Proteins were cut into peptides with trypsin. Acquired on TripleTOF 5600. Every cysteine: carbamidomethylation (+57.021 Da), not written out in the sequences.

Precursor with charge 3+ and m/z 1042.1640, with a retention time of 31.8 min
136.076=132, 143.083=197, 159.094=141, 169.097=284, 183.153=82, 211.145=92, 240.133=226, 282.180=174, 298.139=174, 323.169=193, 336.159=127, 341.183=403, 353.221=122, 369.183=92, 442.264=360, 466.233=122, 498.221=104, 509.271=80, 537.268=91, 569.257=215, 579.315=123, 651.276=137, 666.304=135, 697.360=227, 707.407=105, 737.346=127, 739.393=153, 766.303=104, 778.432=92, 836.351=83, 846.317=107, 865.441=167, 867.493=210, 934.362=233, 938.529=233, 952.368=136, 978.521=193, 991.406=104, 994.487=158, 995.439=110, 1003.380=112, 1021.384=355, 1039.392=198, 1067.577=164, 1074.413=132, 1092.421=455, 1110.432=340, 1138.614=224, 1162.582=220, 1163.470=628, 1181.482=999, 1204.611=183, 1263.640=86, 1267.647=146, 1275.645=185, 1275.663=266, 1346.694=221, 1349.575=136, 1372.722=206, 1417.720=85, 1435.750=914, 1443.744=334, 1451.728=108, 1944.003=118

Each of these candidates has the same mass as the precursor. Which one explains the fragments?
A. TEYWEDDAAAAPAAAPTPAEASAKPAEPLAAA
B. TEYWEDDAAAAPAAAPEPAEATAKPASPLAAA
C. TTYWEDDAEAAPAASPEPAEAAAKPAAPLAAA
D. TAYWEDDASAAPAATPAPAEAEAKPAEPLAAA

The answer is D.

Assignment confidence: firm
Marked peaks:
imm. Y 136.076
imm. W 159.094
internal AP 169.097
internal PL 211.145
internal AAP 240.133
internal PLA 282.180
internal PAE 298.139
b3 336.159
internal PAAT 341.183
y5 442.264
internal PAEAE 498.221
internal PAATPA 509.271
internal PAPAEA 537.268
internal PAEAEA 569.257
internal PAEPLA 579.315
b5 651.276
y8 739.393
b6 766.303
y9 867.493
b8-H2O 934.362
y10 938.529
b8 952.368
b9-H2O 1021.384
b9 1039.392
y11 1067.577
b10-H2O 1092.421
b10 1110.432
y12 1138.614
b11-H2O 1163.470
b11 1181.482
y13 1267.647
b13 1349.575
y15-H2O 1417.720
y15 1435.750
y21 1944.003